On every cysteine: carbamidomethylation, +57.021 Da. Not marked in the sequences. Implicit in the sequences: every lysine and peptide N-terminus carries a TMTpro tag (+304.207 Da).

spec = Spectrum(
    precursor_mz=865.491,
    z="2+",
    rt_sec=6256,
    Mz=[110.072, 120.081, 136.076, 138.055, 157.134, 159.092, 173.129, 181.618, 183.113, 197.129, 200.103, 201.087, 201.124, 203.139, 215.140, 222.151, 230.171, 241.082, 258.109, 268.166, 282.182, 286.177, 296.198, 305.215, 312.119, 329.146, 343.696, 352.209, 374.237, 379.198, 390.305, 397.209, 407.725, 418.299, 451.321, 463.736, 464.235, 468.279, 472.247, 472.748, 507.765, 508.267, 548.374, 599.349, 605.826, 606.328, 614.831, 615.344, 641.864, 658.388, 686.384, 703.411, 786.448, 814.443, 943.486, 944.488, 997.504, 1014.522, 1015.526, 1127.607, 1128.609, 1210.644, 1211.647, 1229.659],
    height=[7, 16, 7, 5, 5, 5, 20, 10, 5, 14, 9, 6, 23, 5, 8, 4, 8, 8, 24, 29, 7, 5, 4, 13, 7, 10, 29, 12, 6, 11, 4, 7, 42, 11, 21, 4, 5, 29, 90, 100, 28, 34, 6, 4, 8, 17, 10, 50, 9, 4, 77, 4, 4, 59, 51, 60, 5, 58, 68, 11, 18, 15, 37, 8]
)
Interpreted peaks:
203.139  y_2 +LA
468.279  b_1 +Y
615.344  b_2 +F
686.384  b_3 +A
814.443  b_4 +Q
943.486  b_5 +E
1014.522  b_6 +A
1127.607  b_7 +L
997.504  b_6-NH3
1210.644  b_8-H2O
658.388  a_3
786.448  a_4
268.166  internal ALT-H2O
286.177  internal ALT
329.146  internal AQE
120.081  Imm-F
136.076  Imm-Y
305.215  cleaved tag
944.488  b_5 iso1
1015.526  b_6 iso1
Proposed sequence: YFAQEALTVLSLA
Match probability: 99%
Alternative assignments: none in contention
Modified residues: only the fixed ones; Molecular formula: C75[13C]7H129N15[15N]2O23; Calculated monoisotopic mass: 1728.9623 Da; Explained intensity: 45%; Cleavages seen: 8 of 12; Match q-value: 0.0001; Protein: Serine/threonine-protein phosphatase 2A 65 kDa regulatory subunit A alpha isoform (Ppp2r1a, Q76MZ3); Taxon: Mus musculus; Neutral mass: 1728.967 Da

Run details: Taxonomy: Mus musculus. Conditions of this sample: strain: C57BL/6J; material: substantia nigra; extract: phosphopeptide enrichment (Fe-NTA); method: TMTpro multiplex, Orbitrap LC-MS/MS; mixed conditions: alpha-synuclein monomer or preformed fibril injection, normoxia (21% oxygen) or hypoxia (11% oxygen). The digesting enzyme was trypsin. Method used for fragmentation: HCD.